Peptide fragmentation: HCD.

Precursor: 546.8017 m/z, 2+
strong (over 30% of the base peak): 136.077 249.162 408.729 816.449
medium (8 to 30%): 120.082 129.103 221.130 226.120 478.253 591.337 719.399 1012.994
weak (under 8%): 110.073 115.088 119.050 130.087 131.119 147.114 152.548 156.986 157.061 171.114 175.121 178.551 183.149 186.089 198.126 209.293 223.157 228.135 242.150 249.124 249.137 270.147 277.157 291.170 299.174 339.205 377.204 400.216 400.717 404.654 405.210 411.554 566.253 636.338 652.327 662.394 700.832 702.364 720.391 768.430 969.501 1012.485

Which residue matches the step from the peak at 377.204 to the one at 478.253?
They sit 101.049 apart, and that matches threonine (T) (residue mass 101.048).

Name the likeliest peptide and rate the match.
YLPQLTTEK (almost certain, 99%)

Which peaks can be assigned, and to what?
129.103 -> y1-H2O; 130.087 -> y1-NH3; 136.077 -> imm. Y; 147.114 -> y1; 198.126 -> internal PQ-CO; 226.120 -> internal PQ; 242.150 -> internal QL; 249.162 -> a2; 277.157 -> b2; 339.205 -> internal LPQ; 377.204 -> y3; 400.216 -> y7-NH3++; 408.729 -> y7++; 478.253 -> y4; 591.337 -> y5; 702.364 -> y6-NH3; 719.399 -> y6; 816.449 -> y7

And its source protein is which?
Short/branched chain specific acyl-CoA dehydrogenase, mitochondrial (ACADSB, P45954), residues 162 to 170.

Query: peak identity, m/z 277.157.
The ion at m/z 277.157 is b2, corresponding to the first 2 residues (YL), charge 1+.

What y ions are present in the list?
y1, y3, y4, y5, y6 and y7.

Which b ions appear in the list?
b2.